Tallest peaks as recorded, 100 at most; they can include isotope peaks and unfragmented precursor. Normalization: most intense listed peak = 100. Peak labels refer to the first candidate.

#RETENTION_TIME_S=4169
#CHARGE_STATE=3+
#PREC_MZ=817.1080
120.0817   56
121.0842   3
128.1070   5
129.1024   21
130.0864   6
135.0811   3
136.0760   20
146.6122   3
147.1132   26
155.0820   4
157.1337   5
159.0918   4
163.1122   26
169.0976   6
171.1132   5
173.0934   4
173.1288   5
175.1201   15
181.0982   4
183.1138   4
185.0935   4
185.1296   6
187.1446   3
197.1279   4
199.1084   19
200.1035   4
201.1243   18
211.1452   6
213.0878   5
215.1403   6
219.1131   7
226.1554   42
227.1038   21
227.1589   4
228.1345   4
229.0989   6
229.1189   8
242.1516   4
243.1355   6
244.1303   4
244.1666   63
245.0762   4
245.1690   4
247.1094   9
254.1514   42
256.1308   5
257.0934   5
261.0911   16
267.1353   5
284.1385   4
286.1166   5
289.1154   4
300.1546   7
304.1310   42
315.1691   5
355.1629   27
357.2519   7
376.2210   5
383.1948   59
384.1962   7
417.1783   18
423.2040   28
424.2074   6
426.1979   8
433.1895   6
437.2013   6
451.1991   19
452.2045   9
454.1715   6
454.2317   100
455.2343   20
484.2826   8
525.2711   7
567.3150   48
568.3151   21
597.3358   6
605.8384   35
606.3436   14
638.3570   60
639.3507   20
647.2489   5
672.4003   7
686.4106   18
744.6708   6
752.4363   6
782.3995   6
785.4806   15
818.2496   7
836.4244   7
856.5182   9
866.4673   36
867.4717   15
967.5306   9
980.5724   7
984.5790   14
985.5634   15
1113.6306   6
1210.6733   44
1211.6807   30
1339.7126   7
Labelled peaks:
147.1132	y1 +K
244.1666	y2 +P
357.2519	y3 +L
686.4106	y6 +DLT
785.4806	y7 +V
856.5182	y8 +A
984.5790	y9 +Q
1113.6306	y10 +E
1210.6733	y11 +P
605.8384	y11^2
1339.7126	y12 +E
254.1514	b2 +[Delta:H(2)C(2)]-NL
383.1948	b3 +E
454.2317	b4 +A
567.3150	b5 +L
638.3570	b6 +A
866.4673	b8 +LD
129.1024	y1-H2O
130.0864	y1-NH3
484.2826	y9-NH3^2
437.2013	b4-NH3
226.1554	a2
157.1337	int. AL-CO
171.1132	int. AV
185.1296	int. AL
187.1446	int. LT-CO
197.1279	int. LT-H2O
199.1084	int. EP-CO
200.1035	int. QA
201.1243	int. LD-CO
211.1452	int. LP
215.1403	int. LT
227.1038	int. EP
229.1189	int. LD
243.1355	int. LE
261.0911	int. ME
300.1546	int. ALD
355.1629	int. PEQ
426.1979	int. PEQA
525.2711	int. PEQAV
227.1589	a2 iso1
245.1690	y2 iso1
384.1962	b3 iso1
455.2343	b4 iso1
568.3151	b5 iso1
606.3436	y11^2 iso1
867.4717	b8 iso1
1211.6807	y11 iso1
First choice: [Delta:H(2)C(2)]-NLEALALDLMEPEQAVDLTLPK
Probability: 90%
PTMs: an acetaldehyde adduct on the N-terminus | Mass error: +8.2 ppm | Matched intensity: 67% | Backbone bonds with an ion: 16 of 21 | Source protein: X-ray repair cross-complementing protein 6 (XRCC6, P12956) | Protein's organism: Homo sapiens | Precursor neutral mass: 2448.302 Da

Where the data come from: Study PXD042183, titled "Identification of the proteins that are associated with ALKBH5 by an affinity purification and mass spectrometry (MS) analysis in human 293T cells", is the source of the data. The specimen is from Homo sapiens. Recorded for this sample: strain: HEK293T; material: nuclear extract; genotype: overexpression of HA-tagged ALKBH5; treatment: anti-HA affinity purification (bait HA-ALKBH5); medium: DMEM with 10% fetal bovine serum; extract: anti-HA immunoprecipitate, in-gel. Digest: trypsin. The peptide ions were fragmented by HCD; the mass spectrometer was Q Exactive.